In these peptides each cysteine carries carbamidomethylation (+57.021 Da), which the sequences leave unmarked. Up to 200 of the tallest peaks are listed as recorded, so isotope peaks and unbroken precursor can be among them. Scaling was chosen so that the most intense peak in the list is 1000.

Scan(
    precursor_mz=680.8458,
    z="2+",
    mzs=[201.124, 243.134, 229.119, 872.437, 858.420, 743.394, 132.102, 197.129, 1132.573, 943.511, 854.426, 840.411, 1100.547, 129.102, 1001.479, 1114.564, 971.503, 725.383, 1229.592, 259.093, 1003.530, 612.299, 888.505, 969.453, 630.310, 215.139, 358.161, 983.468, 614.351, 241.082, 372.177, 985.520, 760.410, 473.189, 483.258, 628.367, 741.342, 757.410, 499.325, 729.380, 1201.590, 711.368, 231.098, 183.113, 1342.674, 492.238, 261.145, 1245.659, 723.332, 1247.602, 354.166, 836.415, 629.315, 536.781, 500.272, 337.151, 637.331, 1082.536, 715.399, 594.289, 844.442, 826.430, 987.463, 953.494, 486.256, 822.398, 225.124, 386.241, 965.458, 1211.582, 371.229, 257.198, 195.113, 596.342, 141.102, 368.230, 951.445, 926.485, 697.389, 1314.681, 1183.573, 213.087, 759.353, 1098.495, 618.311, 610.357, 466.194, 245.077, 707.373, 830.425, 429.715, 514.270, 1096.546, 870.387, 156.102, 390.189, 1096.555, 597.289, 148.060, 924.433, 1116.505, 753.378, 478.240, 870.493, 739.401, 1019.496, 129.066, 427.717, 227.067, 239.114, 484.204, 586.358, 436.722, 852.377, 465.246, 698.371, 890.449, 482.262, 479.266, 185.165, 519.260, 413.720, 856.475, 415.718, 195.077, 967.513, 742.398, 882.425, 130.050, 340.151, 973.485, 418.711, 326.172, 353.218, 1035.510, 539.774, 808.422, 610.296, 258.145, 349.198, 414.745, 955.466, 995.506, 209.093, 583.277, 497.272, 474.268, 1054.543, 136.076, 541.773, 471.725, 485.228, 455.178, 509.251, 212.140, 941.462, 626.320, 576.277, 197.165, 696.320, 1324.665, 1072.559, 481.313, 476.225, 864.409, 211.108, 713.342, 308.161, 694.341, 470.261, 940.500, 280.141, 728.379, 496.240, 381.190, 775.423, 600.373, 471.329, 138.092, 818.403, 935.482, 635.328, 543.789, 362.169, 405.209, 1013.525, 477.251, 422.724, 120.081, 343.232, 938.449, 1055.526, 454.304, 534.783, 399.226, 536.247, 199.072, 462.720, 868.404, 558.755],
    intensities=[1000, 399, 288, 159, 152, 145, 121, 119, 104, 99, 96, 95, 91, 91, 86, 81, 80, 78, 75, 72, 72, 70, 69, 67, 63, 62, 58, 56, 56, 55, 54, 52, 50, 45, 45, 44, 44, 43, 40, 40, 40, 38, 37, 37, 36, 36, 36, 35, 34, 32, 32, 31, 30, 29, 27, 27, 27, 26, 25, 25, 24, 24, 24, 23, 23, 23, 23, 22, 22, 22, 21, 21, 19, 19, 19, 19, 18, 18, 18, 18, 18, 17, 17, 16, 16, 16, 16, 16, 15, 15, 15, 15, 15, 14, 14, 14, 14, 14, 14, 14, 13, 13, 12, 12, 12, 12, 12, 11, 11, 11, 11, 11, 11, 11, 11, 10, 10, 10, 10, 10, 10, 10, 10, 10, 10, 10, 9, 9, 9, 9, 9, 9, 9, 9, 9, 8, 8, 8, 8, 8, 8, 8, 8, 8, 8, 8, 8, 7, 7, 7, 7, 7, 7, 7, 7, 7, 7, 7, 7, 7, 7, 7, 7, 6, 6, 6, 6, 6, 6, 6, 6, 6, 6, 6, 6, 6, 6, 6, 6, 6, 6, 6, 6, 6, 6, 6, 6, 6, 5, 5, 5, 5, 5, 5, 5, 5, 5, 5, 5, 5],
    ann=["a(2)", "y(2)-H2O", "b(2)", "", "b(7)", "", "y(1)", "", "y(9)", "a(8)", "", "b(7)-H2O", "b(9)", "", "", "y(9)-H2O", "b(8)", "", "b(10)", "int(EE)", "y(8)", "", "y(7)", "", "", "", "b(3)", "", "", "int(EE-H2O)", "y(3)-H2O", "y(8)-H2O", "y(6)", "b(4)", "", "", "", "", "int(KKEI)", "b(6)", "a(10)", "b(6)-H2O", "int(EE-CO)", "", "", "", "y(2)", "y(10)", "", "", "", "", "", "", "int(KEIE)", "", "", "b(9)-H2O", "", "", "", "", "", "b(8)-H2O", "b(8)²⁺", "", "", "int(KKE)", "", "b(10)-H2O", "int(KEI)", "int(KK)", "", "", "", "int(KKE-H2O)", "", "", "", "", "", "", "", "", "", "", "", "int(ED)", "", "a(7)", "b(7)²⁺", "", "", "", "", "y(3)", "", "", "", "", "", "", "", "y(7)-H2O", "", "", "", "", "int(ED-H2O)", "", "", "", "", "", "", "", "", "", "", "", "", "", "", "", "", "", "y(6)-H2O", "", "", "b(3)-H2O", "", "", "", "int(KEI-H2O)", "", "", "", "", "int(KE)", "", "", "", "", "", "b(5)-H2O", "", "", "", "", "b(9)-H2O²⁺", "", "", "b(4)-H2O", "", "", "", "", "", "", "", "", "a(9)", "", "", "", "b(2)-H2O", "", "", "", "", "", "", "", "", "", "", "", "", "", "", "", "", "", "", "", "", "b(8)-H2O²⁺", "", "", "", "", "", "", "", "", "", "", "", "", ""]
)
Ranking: {"DLEDKKEIEEL": 0.99}
Mods: none | Calculated monoisotopic mass: 1359.6769 Da | Mass error: +0.1 ppm | Share of listed intensity explained: 56% | Protein match: Small ribosomal subunit protein RACK1 (rack-1, Q21215) | Position in protein: 266-276 | Organism: Caenorhabditis elegans | Neutral mass: 1359.677 Da

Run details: Source species: Caenorhabditis elegans. Conditions of this sample: strain: syp-4::ha(ie29); gfp::cosa-1(meIs8); genotype: HA-tagged SYP-4, GFP-tagged COSA-1; material: meiotic nuclei from germline; time: young adult (48 hours after L1); medium: peptone-enriched nematode growth medium with E. coli OP50; treatment: bait: anti-HA antibody (SYP-4::HA); extract: anti-HA immunoprecipitation, in-gel digestion. Digestion: chymotrypsin.